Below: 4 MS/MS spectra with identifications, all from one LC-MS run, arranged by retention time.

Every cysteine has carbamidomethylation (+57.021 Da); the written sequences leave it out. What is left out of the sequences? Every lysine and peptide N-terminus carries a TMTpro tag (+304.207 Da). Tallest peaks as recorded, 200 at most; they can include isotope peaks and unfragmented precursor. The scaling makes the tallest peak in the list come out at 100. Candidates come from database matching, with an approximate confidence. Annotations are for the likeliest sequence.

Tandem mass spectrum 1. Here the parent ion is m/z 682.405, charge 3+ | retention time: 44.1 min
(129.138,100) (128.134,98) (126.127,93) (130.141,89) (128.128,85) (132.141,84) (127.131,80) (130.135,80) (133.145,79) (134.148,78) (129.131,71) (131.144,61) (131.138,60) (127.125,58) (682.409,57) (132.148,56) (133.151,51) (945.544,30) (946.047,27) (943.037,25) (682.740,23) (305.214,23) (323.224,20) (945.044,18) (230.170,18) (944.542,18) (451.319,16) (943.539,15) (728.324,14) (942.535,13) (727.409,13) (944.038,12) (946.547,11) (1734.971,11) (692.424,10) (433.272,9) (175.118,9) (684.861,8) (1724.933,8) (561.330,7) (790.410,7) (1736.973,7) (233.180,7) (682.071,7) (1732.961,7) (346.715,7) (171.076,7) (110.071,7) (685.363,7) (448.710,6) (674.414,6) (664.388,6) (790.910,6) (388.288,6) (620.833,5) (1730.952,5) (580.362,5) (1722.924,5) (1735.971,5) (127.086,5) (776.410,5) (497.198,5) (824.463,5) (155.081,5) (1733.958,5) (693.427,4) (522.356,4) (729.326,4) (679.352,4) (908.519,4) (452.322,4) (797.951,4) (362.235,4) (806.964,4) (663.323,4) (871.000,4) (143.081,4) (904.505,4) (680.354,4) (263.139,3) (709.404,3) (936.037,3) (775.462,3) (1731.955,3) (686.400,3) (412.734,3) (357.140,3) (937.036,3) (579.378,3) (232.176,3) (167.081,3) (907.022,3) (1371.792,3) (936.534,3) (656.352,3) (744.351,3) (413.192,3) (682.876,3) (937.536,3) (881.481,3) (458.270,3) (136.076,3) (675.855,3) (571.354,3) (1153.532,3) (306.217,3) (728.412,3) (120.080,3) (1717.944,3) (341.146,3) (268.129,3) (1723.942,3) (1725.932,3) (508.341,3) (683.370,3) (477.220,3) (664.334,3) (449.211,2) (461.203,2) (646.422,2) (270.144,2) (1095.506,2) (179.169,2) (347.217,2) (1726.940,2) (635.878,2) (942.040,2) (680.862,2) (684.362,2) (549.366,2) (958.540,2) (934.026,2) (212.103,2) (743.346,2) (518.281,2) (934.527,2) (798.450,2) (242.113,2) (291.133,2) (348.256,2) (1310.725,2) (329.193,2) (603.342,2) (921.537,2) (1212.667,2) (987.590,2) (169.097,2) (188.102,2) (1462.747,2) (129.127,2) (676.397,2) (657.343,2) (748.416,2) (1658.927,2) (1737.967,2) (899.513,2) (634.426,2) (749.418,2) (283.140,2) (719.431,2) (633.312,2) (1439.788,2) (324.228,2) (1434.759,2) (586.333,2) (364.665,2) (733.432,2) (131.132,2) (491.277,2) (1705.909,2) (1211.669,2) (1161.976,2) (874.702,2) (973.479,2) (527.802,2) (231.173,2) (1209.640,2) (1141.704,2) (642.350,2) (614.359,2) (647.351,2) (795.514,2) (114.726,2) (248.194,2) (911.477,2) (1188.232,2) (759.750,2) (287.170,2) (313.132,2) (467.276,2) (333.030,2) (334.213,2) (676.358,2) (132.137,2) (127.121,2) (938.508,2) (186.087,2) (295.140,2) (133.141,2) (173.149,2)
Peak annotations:
129.138,reporter ion
128.134,reporter ion
126.127,reporter ion
130.141,reporter ion
128.128,reporter ion
132.141,reporter ion
127.131,reporter ion
130.135,reporter ion
133.145,reporter ion
134.148,reporter ion
129.131,reporter ion
131.144,reporter ion
131.138,reporter ion
127.125,reporter ion
682.409,parent(3+)
132.148,reporter ion
133.151,reporter ion
682.740,parent(3+) 13C
305.214,cleaved tag
451.319,y1
433.272,b1
561.330,b2
674.414,b3
580.362,y2
452.322,y1 13C
797.951,b8(2+)
904.505,b5
709.404,y3
775.462,b4
686.400,y6(2+)
1371.792,y6
571.354,y4(2+)
306.217,cleaved tag 13C
646.422,a3
635.878,y5(2+)
798.450,b8(2+) 13C
129.127,reporter ion
676.397,parent-H2O(3+)
733.432,b7(2+)
131.132,reporter ion
1141.704,y4
132.137,reporter ion
127.121,reporter ion
133.141,reporter ion
Peptide call: QQITEKEEK (90%)
Modifications: only the fixed ones | Cleavages seen: 8 of 8 | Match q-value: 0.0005 | Neutral mass: 2044.193 Da | Order not fixed by the main ion series: none

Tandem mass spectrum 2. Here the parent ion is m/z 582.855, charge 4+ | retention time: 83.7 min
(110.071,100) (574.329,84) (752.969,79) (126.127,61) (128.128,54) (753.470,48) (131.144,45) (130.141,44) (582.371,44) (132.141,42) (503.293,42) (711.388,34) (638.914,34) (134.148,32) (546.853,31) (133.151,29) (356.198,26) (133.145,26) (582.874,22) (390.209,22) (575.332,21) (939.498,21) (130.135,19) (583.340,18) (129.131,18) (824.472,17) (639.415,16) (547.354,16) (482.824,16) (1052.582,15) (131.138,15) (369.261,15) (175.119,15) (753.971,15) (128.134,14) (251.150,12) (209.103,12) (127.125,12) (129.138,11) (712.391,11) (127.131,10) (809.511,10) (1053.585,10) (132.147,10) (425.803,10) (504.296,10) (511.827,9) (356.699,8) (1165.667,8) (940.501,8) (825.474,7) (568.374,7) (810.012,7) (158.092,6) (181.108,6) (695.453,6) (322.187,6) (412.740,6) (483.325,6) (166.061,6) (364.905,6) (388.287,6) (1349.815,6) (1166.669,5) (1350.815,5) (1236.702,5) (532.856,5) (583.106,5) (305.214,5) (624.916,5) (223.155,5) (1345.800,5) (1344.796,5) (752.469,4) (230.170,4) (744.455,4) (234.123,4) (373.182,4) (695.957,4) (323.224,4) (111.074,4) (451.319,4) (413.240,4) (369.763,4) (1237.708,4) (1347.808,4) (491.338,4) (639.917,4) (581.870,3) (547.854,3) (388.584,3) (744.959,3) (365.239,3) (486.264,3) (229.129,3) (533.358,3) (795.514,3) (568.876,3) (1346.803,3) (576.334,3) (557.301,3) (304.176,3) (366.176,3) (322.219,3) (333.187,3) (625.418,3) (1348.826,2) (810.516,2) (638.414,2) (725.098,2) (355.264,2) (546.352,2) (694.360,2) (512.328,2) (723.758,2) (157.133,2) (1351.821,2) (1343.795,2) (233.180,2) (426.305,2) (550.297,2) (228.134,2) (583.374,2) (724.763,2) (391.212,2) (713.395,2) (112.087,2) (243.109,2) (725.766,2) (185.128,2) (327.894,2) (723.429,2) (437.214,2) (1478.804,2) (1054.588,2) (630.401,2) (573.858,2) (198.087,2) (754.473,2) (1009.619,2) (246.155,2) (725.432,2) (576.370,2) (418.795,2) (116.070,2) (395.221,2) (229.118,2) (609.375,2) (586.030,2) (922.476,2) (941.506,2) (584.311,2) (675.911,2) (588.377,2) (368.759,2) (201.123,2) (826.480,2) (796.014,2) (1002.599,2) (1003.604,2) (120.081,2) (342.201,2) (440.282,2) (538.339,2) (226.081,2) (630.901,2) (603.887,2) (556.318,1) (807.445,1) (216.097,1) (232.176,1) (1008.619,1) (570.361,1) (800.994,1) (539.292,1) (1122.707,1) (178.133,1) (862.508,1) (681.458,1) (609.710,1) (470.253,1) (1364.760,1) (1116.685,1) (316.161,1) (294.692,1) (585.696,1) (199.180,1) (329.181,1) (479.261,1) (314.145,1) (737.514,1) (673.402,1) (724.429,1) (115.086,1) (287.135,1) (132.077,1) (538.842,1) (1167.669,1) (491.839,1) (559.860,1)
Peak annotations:
110.071,immonium H
574.329,y6
752.969,b8(2+)
126.127,reporter ion
128.128,reporter ion
753.470,b8(2+) 13C
131.144,reporter ion
130.141,reporter ion
132.141,reporter ion
503.293,y5
711.388,y7
638.914,b6(2+)
134.148,reporter ion
546.853,b4(2+)
133.151,reporter ion
356.198,y7(2+)
133.145,reporter ion
390.209,y4
575.332,y6 13C
939.498,y9
130.135,reporter ion
129.131,reporter ion
824.472,y8
639.415,b6(2+) 13C
547.354,b4(2+) 13C
482.824,b3(2+)
1052.582,y10
131.138,reporter ion
369.261,b1(2+)
175.119,y1
753.971,b8(2+) 13C2
128.134,reporter ion
251.150,int. LH
209.103,int. HA
127.125,reporter ion
129.138,reporter ion
712.391,y7 13C
127.131,reporter ion
809.511,b9(2+)
1053.585,y10 13C
132.147,reporter ion
425.803,b2(2+)
504.296,y5 13C
356.699,y7(2+) 13C
1165.667,y11
940.501,y9 13C
825.474,y8 13C
810.012,b9(2+) 13C
158.092,y1-NH3
181.108,int. HA-CO
695.453,b7(2+)
322.187,int. LHA
412.740,y8(2+)
483.325,b3(2+) 13C
1166.669,y11 13C
1236.702,y12
305.214,cleaved tag
223.155,int. LH-CO
744.455,b8-NH3(2+)
373.182,y4-NH3
695.957,b7(2+) 13C
111.074,immonium H 13C
413.240,int. ALLD
369.763,b1(2+) 13C
1237.708,y12 13C
639.917,b6(2+) 13C2
547.854,b4(2+) 13C2
744.959,b8-NH3(2+) 13C
486.264,y5-NH3
229.129,y2-NH3
576.334,y6 13C2
557.301,y6-NH3
366.176,int. DLH
333.187,y3
810.516,b9(2+) 13C2
694.360,y7-NH3
157.133,int. AL-CO
426.305,b2(2+) 13C
228.134,int. LN
391.212,y4 13C
713.395,y7 13C2
112.087,immonium R-NH3
243.109,int. NQ
185.128,int. AL
437.214,int. DLHA
1478.804,y14
1054.588,y10 13C2
630.401,b6-NH3(2+)
573.858,b5-NH3(2+)
198.087,int. GSA-H2O
754.473,b8(2+) 13C3
246.155,y2
229.118,int. LD
609.375,b11(3+)
586.030,b10(3+) 13C
922.476,y9-NH3
941.506,y9 13C2
201.123,int. LD-CO
826.480,y8 13C2
342.201,int. LLD
538.339,b4-NH3(2+)
630.901,b6-NH3(2+) 13C
556.318,y6-H2O
807.445,y8-NH3
216.097,int. GSA
800.994,b9-NH3(2+)
609.710,b11(3+) 13C
470.253,y9(2+)
1364.760,y13
316.161,y3-NH3
585.696,b10(3+)
329.181,int. ALGS
479.261,int. LDLH
314.145,int. NQA
737.514,b1
538.842,b4-NH3(2+) 13C
1167.669,y11 13C2
Peptide call: KLNQALLDLHALGSAR (99%)
Modifications: only the fixed ones | Cleavages seen: 15 of 15 | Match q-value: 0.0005 | Neutral mass: 2327.391 Da | Order not fixed by the main ion series: none

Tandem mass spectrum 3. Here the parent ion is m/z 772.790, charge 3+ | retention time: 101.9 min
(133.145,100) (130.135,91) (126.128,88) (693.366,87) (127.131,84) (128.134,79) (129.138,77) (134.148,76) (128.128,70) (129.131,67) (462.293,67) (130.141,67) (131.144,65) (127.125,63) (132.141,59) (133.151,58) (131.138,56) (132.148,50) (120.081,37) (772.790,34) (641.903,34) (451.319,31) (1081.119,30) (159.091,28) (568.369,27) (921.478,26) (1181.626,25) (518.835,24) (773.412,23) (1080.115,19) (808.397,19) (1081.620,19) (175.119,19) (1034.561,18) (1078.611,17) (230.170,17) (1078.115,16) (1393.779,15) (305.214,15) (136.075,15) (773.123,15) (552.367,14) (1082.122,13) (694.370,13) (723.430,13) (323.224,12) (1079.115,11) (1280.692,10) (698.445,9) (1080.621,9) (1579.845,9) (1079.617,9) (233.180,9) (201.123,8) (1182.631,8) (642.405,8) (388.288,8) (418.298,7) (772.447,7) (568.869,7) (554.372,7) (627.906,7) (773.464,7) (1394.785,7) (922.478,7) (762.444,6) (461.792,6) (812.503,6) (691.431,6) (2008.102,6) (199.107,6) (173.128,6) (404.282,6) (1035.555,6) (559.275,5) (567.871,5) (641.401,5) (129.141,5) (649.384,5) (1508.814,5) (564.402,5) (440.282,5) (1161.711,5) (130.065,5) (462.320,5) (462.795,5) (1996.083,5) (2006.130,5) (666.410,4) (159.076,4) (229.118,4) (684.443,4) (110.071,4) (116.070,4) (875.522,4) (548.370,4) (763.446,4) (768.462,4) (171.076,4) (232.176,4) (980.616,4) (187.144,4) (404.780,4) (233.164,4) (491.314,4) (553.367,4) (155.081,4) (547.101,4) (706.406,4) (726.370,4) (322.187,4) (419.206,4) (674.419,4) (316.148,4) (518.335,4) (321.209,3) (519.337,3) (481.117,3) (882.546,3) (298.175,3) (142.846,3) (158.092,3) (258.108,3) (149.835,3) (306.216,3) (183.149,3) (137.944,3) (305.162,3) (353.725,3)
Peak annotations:
133.145,reporter ion
130.135,reporter ion
126.128,reporter ion
693.366,y6
127.131,reporter ion
128.134,reporter ion
129.138,reporter ion
134.148,reporter ion
128.128,reporter ion
129.131,reporter ion
462.293,b3(2+)
130.141,reporter ion
131.144,reporter ion
127.125,reporter ion
132.141,reporter ion
133.151,reporter ion
131.138,reporter ion
132.148,reporter ion
120.081,immonium F
772.790,parent(3+)
641.903,b6(2+)
568.369,b5(2+)
921.478,y8
1181.626,y10
518.835,b4(2+)
808.397,y7
175.119,y1
1034.561,y9
1393.779,y12
305.214,cleaved tag
773.123,parent(3+) 13C
694.370,y6 13C
1280.692,y11
698.445,b7(2+)
1579.845,y14
201.123,int. SI
1182.631,y10 13C
642.405,b6(2+) 13C
568.869,b5(2+) 13C
773.464,parent(3+) 13C2
1394.785,y12 13C
922.478,y8 13C
812.503,b9(2+)
173.128,int. SI-CO
129.141,reporter ion
1508.814,y13
462.795,b3(2+) 13C
229.118,int. DI
875.522,b11-H2O(2+)
322.187,y2
419.206,y3-NH3
519.337,b4(2+) 13C
158.092,y1-NH3
306.216,cleaved tag 13C
305.162,y2-NH3
Peptide call: KADIVFLLDGSINFR (99%)
Modifications: only the fixed ones | Cleavages seen: 11 of 14 | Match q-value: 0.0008 | Neutral mass: 2315.348 Da | Order not fixed by the main ion series: G10-N13

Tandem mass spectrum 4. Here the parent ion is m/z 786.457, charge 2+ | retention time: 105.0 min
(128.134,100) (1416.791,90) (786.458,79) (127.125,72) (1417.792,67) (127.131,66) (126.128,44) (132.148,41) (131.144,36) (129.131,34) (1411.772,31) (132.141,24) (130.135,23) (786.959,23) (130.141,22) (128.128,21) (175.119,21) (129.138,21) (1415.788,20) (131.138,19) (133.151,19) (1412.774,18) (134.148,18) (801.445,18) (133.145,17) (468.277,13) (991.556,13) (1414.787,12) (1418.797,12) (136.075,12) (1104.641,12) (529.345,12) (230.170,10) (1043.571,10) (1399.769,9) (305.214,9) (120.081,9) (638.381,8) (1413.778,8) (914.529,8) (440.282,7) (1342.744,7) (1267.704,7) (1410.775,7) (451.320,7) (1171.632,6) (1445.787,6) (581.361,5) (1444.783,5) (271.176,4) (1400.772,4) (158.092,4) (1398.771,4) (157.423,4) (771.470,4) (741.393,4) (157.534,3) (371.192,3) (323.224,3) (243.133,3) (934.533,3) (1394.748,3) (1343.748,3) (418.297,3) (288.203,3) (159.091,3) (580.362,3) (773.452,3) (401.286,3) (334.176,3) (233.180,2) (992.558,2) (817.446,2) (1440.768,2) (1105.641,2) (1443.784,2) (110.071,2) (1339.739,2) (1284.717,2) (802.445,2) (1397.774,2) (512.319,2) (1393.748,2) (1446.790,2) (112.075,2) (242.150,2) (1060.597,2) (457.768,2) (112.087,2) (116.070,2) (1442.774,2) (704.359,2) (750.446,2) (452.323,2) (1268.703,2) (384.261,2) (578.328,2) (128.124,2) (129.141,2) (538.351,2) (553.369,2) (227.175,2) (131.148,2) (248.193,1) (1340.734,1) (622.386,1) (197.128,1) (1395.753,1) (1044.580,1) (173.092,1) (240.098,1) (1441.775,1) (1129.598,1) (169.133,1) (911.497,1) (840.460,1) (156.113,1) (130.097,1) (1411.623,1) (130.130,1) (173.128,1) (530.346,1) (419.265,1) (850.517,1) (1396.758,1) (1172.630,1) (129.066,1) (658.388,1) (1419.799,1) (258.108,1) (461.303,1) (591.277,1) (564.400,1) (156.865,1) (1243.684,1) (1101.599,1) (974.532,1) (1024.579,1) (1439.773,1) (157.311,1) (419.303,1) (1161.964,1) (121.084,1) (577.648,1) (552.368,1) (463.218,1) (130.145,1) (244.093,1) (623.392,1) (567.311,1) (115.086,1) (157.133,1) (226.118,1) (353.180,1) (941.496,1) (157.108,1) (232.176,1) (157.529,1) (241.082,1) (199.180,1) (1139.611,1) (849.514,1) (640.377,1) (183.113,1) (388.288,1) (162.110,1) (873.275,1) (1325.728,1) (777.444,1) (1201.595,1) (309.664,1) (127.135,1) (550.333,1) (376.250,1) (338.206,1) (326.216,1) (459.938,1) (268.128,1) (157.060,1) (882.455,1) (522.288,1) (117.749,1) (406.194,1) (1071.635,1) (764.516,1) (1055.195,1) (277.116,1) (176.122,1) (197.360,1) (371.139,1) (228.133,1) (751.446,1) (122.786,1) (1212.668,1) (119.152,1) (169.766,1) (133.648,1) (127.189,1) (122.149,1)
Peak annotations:
128.134,reporter ion
786.458,parent(2+)
127.125,reporter ion
127.131,reporter ion
126.128,reporter ion
132.148,reporter ion
131.144,reporter ion
129.131,reporter ion
132.141,reporter ion
130.135,reporter ion
786.959,parent(2+) 13C
130.141,reporter ion
128.128,reporter ion
175.119,y1
129.138,reporter ion
131.138,reporter ion
133.151,reporter ion
134.148,reporter ion
801.445,b4
133.145,reporter ion
468.277,b1
991.556,y8
136.075,immonium Y
1104.641,y9
529.345,y4
1043.571,b6
305.214,cleaved tag
638.381,b3
914.529,b5
440.282,a1
1171.632,b7
581.361,b2
271.176,y2-NH3
158.092,y1-NH3
771.470,y6
371.192,int. LEQ
934.533,y7
288.203,y2
773.452,a4
401.286,y3
334.176,int. LGY
992.558,y8 13C
1105.641,y9 13C
1284.717,b8
802.445,b4 13C
512.319,y4-NH3
112.087,immonium R-NH3
384.261,y3-NH3
128.124,reporter ion
129.141,reporter ion
553.369,a2
131.148,reporter ion
1044.580,b6 13C
130.130,reporter ion
530.346,y4 13C
1172.630,b7 13C
658.388,y5
974.532,y8-NH3
463.218,int. GYLE
130.145,reporter ion
353.180,int. LEQ-H2O
157.108,y1-H2O
640.377,y5-H2O
127.135,reporter ion
406.194,int. YLE
176.122,y1 13C
Peptide call: YLGYLEQLLR (99%)
Modifications: only the fixed ones | Cleavages seen: 9 of 9 | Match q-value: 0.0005 | Neutral mass: 1570.899 Da | Order not fixed by the main ion series: none

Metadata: The sample analysed here came from Homo sapiens. Digestion protease: trypsin. Spectra were recorded on Orbitrap Exploris 480 using HCD fragmentation.